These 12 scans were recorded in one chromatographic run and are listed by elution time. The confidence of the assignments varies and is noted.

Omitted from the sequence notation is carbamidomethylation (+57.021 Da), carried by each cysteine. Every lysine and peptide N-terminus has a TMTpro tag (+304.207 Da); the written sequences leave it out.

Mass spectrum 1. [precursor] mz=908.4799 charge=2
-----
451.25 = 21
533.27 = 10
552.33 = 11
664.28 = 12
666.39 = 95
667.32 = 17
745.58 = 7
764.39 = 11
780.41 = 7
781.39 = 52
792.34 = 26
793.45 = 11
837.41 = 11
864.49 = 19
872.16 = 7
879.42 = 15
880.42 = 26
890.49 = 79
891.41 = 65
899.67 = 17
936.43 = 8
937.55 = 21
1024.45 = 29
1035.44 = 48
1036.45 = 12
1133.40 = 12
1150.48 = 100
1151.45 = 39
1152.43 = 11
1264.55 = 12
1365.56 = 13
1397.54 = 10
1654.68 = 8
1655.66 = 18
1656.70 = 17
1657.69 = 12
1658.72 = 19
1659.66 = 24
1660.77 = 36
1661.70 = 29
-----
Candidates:
* NNMQSGVN(deam)NTK | 95%
Chemical formula: C62[13C]14H128N18[15N]4O26S | Precursor mass error: +0.6 ppm | Matched intensity: 63% | Measured neutral mass: 1814.945 Da | Order not fixed by the main ion series: none
Ion assignments:
- 451.25: y1
- 533.27: b2
- 552.33: y2
- 664.28: b3
- 666.39: y3
- 667.32: y3 iso1
- 764.39: a4 or y4-NH3
- 781.39: y4
- 792.34: b4
- 793.45: b4 iso1
- 879.42: b5
- 880.42: y5
- 899.67: prec-H2O++
- 936.43: b6
- 937.55: y6
- 1024.45: y7
- 1035.44: b7
- 1036.45: b7 iso1
- 1133.40: b8-NH3
- 1150.48: b8
- 1151.45: b8 iso1
- 1264.55: b9
- 1365.56: b10
- 1397.54: y10

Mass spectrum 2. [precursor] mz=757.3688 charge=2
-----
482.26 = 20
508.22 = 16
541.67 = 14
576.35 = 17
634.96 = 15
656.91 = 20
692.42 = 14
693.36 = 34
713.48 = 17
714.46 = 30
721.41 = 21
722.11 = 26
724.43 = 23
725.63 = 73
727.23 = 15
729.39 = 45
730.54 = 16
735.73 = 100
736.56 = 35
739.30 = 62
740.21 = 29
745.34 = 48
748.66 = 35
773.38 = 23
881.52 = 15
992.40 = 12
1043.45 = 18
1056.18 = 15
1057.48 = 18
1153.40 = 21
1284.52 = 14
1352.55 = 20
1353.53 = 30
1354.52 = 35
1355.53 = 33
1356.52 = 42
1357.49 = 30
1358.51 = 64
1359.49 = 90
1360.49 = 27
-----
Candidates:
* GCGNQNFAWR | 65%
Measured neutral mass: 1512.723 Da
Ion assignments:
- 693.36: y5 or b4
- 748.66: prec-H2O++
- 992.40: y8
- 1153.40: b8

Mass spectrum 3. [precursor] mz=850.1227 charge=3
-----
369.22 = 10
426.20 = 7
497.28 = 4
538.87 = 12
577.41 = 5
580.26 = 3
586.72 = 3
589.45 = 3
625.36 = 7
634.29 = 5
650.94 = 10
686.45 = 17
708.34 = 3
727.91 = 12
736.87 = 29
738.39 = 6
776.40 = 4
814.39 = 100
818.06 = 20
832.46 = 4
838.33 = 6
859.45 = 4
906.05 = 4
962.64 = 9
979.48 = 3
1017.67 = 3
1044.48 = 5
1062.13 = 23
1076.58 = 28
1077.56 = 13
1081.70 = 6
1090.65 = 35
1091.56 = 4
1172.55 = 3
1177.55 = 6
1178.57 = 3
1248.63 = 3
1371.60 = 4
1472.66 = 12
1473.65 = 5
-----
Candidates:
* GAGSGPGAGQQQATPGALLQAGPPR | 99%
Chemical formula: C102[13C]7H179N33[15N]2O35 | Precursor mass error: -0.6 ppm | Matched intensity: 90% | Measured neutral mass: 2547.346 Da | Cleavage: one end was not made by the enzyme | Order not fixed by the main ion series: G1-S4, P6-A8, G9-Q10, A17-L18, P23-R25
Ion assignments:
- 369.22: y3
- 426.20: y4
- 497.28: y5
- 538.87: y11++
- 577.41: b4
- 580.26: y12-H2O++
- 589.45: y12++
- 625.36: y6
- 634.29: b5
- 650.94: b12++
- 686.45: b13++
- 727.91: b14-H2O++
- 736.87: b14++
- 738.39: y7
- 776.40: b15-H2O++
- 814.39: b16++
- 859.45: b8
- 906.05: b18++
- 962.64: b19++
- 979.48: y10
- 1017.67: b20-H2O++
- 1044.48: b10
- 1062.13: b21++
- 1076.58: y11
- 1077.56: y11 iso1
- 1081.70: b22-H2O++
- 1090.65: b22++
- 1172.55: b11
- 1177.55: y12
- 1248.63: y13
- 1371.60: b13
- 1472.66: b14
- 1473.65: b14 iso1

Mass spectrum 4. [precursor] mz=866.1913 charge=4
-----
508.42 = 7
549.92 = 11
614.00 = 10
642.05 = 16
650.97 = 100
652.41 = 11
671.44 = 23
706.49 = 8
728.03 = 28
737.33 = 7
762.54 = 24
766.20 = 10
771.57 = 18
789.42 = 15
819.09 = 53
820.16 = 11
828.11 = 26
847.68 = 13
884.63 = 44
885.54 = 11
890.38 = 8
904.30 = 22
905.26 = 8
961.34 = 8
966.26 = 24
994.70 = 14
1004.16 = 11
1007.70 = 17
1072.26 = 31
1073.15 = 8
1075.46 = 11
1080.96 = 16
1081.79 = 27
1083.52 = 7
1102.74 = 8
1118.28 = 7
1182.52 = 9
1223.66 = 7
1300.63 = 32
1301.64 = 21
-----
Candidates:
* LSGVQDGHQDISLLYTEPGAGQTHTAASFR as its M+1 isotope | 99%
Chemical formula: C144[13C]7H235N41[15N]2O50 | Matched intensity: 75% | Measured neutral mass: 3460.736 Da (M+1 peak) | Order not fixed by the main ion series: L1-H8, T16-E17, P18-A20, G21-Q22, T23-H24, T25-R30
Ion assignments:
- 549.92: b8++
- 614.00: b9++
- 650.97: y13++
- 652.41: y6
- 671.44: b10++
- 728.03: b11++
- 766.20: y15++
- 771.57: b12++
- 789.42: b5 or y7
- 819.09: b13-H2O++
- 828.11: b13++
- 884.63: b14++
- 890.38: y8
- 904.30: y17++ or b6
- 966.26: b15++
- 1004.16: y19++
- 1007.70: b16-H2O++
- 1072.26: b17-H2O++
- 1075.46: y10
- 1080.96: b17++
- 1118.28: y21++
- 1182.52: y22++
- 1300.63: y13
- 1301.64: y13 iso1

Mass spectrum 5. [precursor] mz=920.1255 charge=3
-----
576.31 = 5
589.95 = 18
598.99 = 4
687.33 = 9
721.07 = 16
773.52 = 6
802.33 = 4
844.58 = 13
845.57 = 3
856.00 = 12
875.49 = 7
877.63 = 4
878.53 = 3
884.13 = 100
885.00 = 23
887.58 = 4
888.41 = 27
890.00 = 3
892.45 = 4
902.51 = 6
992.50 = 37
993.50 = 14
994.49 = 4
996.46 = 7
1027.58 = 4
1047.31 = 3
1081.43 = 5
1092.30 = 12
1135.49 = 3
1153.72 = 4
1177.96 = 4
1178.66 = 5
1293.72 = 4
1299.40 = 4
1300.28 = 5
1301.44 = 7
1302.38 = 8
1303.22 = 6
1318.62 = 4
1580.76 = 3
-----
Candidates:
* VGDTSLDPNDFDFTVTGR(me)GSPSR | 30%
Measured neutral mass: 2757.355 Da
Ion assignments:
- 576.31: b3
- 589.95: y11++ or y16+++
- 721.07: y13++
- 877.63: b6
- 884.13: y16++
- 992.50: b7
- 993.50: b7 iso1
- 1092.30: y20++
- 1177.96: y22++
- 1178.66: y11
- 1293.72: y12
- 1318.62: b10
- 1580.76: b12

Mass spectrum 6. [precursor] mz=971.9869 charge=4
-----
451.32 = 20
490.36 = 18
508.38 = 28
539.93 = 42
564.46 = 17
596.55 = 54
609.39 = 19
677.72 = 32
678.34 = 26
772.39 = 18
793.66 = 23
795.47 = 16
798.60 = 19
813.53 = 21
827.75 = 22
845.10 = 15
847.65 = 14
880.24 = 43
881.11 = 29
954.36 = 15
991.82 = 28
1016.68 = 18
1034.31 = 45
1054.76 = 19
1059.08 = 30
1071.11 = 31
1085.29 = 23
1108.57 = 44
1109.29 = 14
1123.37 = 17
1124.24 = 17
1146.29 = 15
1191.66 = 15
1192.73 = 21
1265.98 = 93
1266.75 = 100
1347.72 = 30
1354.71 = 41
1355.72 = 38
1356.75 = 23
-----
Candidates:
* VNCTAEVLYPSTGQETAPEVNFTFEGETGK as its M+1 isotope | 90%
Chemical formula: C158[13C]14H265N37[15N]4O58S | Matched intensity: 41% | Measured neutral mass: 3883.918 Da (M+1 peak) | Order not fixed by the main ion series: V1-C3, T4-V7, P10-T12, G13-A17, P18-E25, G26-E27
Ion assignments:
- 451.32: y1
- 490.36: a2 or y2-H2O
- 508.38: y2
- 539.93: b7++
- 596.55: b8++
- 609.39: y3
- 678.34: b3
- 795.47: y5
- 880.24: y13++
- 1123.37: y18++
- 1191.66: b8
- 1265.98: y21++
- 1354.71: b9
- 1355.72: b9 iso1

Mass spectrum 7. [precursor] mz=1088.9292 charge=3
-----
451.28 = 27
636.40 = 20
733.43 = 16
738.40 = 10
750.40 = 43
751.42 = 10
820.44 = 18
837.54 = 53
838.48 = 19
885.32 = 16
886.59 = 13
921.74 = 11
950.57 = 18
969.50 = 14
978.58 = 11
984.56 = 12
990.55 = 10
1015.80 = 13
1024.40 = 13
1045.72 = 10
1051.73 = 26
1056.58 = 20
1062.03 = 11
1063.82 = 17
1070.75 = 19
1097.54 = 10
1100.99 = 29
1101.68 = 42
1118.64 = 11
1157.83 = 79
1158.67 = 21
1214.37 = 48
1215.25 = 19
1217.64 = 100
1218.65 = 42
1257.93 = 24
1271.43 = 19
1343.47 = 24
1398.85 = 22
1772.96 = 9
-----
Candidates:
* AQQETQQVPTEEVSLEVLLSNGQK as its M+1 isotope | 90%
Chemical formula: C128[13C]14H237N33[15N]4O49 | Matched intensity: 67% | Measured neutral mass: 3263.766 Da (M+1 peak) | Order not fixed by the main ion series: A1-Q6, P9-V13, S14-E16
Ion assignments:
- 451.28: y1
- 636.40: y3
- 733.43: y4-NH3 or a4
- 750.40: y4
- 751.42: y4 iso1
- 820.44: y5-NH3
- 837.54: y5 or b12++
- 921.74: b14-H2O++
- 950.57: y6
- 990.55: b6
- 1024.40: y16++
- 1045.72: y7-H2O
- 1051.73: b16++
- 1100.99: b17++
- 1118.64: b7
- 1157.83: b18++
- 1214.37: b19++
- 1217.64: b8
- 1218.65: b8 iso1
- 1257.93: b20++
- 1343.47: b22++
- 1772.96: b13

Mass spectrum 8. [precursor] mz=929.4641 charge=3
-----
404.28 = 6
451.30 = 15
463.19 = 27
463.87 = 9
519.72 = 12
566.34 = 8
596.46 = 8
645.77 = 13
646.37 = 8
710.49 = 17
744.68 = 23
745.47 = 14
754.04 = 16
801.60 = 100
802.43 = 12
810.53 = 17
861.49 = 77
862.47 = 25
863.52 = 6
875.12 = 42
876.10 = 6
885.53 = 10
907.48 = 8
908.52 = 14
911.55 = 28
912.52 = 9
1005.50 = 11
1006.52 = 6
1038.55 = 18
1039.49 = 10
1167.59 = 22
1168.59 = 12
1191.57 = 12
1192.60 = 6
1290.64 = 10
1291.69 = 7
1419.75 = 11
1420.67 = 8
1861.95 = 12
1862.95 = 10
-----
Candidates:
* EYFGGFGEVESIELPM(ox)DN(deam)K | 90%
* EYFGGFGEVESIELP(ox)MDN(deam)K | 10%
Chemical formula: C113[13C]14H190N22[15N]4O41S | Precursor mass error: +1.8 ppm | Matched intensity: 64% | Measured neutral mass: 2785.370 Da | Order not fixed by the main ion series: E1-F6, G7-E8, P15-D17
Ion assignments under the best match:
- 451.30: y1
- 463.19: y5++
- 519.72: y6++
- 566.34: y2
- 596.46: b8++
- 645.77: b9++
- 710.49: b10++
- 754.04: b11++
- 801.60: b12-H2O++ or b4
- 810.53: b12++
- 875.12: b13++
- 907.48: y5-H2O
- 908.52: y5-NH3
- 1005.50: b6
- 1006.52: b6 iso1
- 1038.55: y6
- 1039.49: y6 iso1
- 1167.59: y7
- 1191.57: b8
- 1192.60: b8 iso1
- 1290.64: b9
- 1291.69: b9 iso1
- 1419.75: b10
- 1420.67: b10 iso1
- 1861.95: b14
- 1862.95: b14 iso1

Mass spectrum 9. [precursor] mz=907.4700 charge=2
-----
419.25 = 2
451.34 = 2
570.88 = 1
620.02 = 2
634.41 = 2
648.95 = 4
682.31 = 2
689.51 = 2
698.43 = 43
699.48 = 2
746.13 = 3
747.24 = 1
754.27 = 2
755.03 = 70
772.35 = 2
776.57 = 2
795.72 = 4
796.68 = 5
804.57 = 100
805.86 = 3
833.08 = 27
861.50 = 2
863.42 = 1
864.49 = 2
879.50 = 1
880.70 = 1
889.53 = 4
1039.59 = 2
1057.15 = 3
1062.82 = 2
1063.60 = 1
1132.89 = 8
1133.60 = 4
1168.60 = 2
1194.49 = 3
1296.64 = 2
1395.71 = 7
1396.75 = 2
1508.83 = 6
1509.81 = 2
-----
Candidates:
* SELSGNFEQVIVGM | 90%
Chemical formula: C73[13C]7H129N17[15N]2O26S | Precursor mass error: +0.1 ppm | Matched intensity: 16% | Measured neutral mass: 1812.925 Da | Cleavage: one end was not made by the enzyme | Order not fixed by the main ion series: S1-L3, S4-F7, V12-G13
Ion assignments:
- 419.25: y4
- 634.41: b3
- 833.08: b13++
- 1039.59: b7
- 1168.60: b8
- 1296.64: b9
- 1395.71: b10
- 1396.75: b10 iso1
- 1508.83: b11
- 1509.81: b11 iso1

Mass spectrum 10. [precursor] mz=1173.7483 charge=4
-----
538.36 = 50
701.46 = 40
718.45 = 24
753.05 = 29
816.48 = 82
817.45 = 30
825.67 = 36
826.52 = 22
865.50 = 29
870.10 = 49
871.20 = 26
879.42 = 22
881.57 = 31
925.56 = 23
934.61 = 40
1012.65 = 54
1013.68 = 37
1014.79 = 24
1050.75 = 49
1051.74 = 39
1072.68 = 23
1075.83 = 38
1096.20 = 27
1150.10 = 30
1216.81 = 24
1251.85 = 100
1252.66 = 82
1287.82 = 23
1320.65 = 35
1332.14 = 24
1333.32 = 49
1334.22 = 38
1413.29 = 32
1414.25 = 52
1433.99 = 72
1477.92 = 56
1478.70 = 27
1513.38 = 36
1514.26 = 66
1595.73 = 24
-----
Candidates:
* QLGDFFGM(ox)SNSYAECYPATMDDMAVDS(ph)DEEVDYSK | 30%
* QLGDFFGM(ox)SNSYAECYPAT(ph)MDDMAVDSDEEVDYSK | 15%
* QLGDFFGMSNSYAECYPATMDDM(ox)AVDS(ph)DEEVDYSK | 10%
* QLGDFFGMSNSYAECYPATM(ox)DDMAVDS(ph)DEEVDYSK | 10%
Measured neutral mass: 4690.964 Da
Ion assignments under the best match:
- 538.36: y2
- 701.46: y3
- 718.45: b4
- 753.05: b11++
- 816.48: y4
- 817.45: y4 iso1
- 865.50: b5
- 1012.65: b6
- 1013.68: b6 iso1
- 1096.20: b16++
- 1216.81: b8
- 1251.85: y19++
- 1333.32: y20++
- 1413.29: y21++
- 1477.92: y22++
- 1513.38: y23++

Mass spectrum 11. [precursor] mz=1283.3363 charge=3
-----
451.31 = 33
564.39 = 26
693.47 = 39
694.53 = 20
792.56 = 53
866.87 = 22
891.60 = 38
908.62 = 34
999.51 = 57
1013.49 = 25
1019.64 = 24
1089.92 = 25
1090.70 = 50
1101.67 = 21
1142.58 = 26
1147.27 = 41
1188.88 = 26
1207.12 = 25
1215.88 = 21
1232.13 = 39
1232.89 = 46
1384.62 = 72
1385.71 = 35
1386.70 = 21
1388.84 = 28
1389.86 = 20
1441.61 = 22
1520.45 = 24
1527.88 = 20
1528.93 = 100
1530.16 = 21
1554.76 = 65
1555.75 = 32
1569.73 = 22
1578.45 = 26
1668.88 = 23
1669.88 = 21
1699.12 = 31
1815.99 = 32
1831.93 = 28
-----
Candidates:
* SYEDDVEELGLNFTVVNNDLGEAQVVELK as its M+1 isotope | 95%
Chemical formula: C157[13C]14H270N36[15N]4O59 | Matched intensity: 70% | Measured neutral mass: 3846.987 Da (M+1 peak) | Order not fixed by the main ion series: S1-V6, E8-L9, T14-V15, N17-D19, L20-E22
Ion assignments:
- 451.31: y1
- 564.39: y2
- 693.47: y3
- 694.53: y3 iso1
- 792.56: y4
- 866.87: y13++
- 891.60: y5
- 908.62: b13++
- 999.51: b15-H2O++
- 1013.49: b6
- 1019.64: y6
- 1089.92: y17++
- 1090.70: y7
- 1142.58: b7
- 1147.27: y18++
- 1232.13: y20++
- 1384.62: b9
- 1385.71: b9 iso1
- 1389.86: y10
- 1441.61: b10
- 1554.76: b11
- 1555.75: b11 iso1
- 1668.88: b12
- 1669.88: b12 iso1
- 1699.12: b28++
- 1815.99: b13
- 1831.93: y14

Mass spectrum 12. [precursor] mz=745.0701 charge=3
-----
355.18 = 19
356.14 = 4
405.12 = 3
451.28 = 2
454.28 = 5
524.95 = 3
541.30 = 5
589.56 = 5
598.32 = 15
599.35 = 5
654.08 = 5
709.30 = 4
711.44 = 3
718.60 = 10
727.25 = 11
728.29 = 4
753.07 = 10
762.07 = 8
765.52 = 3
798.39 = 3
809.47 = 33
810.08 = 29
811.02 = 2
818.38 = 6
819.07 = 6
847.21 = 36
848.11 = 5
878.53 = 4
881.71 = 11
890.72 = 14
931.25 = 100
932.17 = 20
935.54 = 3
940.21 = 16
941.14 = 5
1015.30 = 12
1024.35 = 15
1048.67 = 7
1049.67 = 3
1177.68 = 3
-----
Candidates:
* FVDVLGLEEESLGSVPAPA | 90%
Chemical formula: C95[13C]7H162N20[15N]2O33 | Precursor mass error: +1.5 ppm | Matched intensity: 78% | Measured neutral mass: 2232.188 Da | Cleavage: one end was not made by the enzyme | Order not fixed by the main ion series: F1-V4, P16-A17, P18-A19
Ion assignments:
- 355.18: y4
- 356.14: y4 iso1
- 454.28: y5
- 541.30: y6
- 598.32: y7
- 599.35: y7 iso1
- 654.08: b9++
- 711.44: y8
- 718.60: b10++
- 753.07: b11-H2O++
- 762.07: b11++
- 765.52: b4
- 798.39: y9
- 809.47: b12-H2O++
- 818.38: b12++
- 847.21: b13++
- 878.53: b5
- 881.71: b14-H2O++
- 890.72: b14++
- 931.25: b15-H2O++
- 935.54: b6
- 940.21: b15++
- 1015.30: b17-H2O++
- 1024.35: b17++
- 1048.67: b7
- 1049.67: b7 iso1
- 1177.68: b8

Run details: Taxonomy: Homo sapiens. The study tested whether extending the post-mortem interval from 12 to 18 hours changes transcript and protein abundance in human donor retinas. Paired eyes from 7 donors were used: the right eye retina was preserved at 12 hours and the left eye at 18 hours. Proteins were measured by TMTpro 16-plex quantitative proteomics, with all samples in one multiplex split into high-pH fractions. The sample: material: retina (macular punch inferior to fovea); mixed in multiplex: post-mortem interval 12 h and 18 h, 7 donors; fraction: high pH fraction 23% acetonitrile. Protein digestion was performed with trypsin. The measurements used Orbitrap Eclipse as the mass spectrometer and CID for fragmentation. MS2 resolution: low (0.5 m/z tolerance).